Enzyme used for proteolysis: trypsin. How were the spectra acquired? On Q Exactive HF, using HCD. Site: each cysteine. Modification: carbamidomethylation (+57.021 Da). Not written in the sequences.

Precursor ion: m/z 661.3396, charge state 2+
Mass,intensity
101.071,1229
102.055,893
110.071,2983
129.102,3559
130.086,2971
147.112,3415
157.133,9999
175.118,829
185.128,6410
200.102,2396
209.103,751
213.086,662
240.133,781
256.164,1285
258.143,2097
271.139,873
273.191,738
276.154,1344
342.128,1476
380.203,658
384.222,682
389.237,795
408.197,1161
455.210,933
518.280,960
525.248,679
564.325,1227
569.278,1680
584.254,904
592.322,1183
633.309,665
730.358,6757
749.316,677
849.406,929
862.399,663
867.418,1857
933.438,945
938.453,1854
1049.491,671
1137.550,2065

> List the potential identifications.
AIAQAHPDELEK (very strong, 99%)

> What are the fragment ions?
y1 +K = 147.112; y2 +E = 276.154; y3 +L = 389.237; y4 +E = 518.280; y5 +D = 633.309; y6 +P = 730.358; y7 +H = 867.418; y8 +A = 938.453; y10 +AQ = 1137.550; y10 2+ = 569.278; b2 +AI = 185.128; b3 +A = 256.164; b4 +Q = 384.222; b6 +AH = 592.322; b9 +PDE = 933.438; y1-H2O = 129.102; y1-NH3 = 130.086; y2-H2O = 258.143; y7-H2O = 849.406; y9-NH3 = 1049.491; y9-NH3 2+ = 525.248; a2 = 157.133; a6 = 564.325; AQ internal = 200.102; AH internal = 209.103; PD internal = 213.086; AQA internal = 271.139; PDE internal = 342.128; AQAH internal = 408.197; PDEL internal = 455.210; PDELE internal = 584.254; immonium Q = 101.071; immonium E = 102.055; immonium H = 110.071